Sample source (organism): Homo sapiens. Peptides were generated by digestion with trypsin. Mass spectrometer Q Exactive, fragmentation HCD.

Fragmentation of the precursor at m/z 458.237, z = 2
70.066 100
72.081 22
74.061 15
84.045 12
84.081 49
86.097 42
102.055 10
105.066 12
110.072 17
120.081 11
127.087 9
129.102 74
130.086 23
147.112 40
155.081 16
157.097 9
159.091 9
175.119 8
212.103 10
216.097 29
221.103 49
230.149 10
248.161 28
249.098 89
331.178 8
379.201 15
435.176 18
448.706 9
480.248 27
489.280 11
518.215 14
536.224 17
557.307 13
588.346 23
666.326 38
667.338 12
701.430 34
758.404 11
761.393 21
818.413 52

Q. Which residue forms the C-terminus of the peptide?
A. K, that is, lysine.

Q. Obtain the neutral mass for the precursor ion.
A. 914.459 Da, calculated as (m/z − 1.00728) × 2.

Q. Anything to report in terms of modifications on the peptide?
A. No modification to report.

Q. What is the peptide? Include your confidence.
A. PGGFGAQGPK
How sure: high, 99%
Could also be: n/a

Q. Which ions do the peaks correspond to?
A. 70.07 P immonium; 84.05 Q-NH3 immonium; 84.08 K-NH3 immonium; 120.08 F immonium; 127.09 a2; 129.10 y1-H2O; 130.09 y1-NH3; 147.11 y1; 155.08 b2; 212.10 b3; 557.31 y6; 761.39 y8; 818.41 y9

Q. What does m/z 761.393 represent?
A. Peak m/z 761.393 -> y8: the last 8 residues (GFGAQGPK), charge 1+.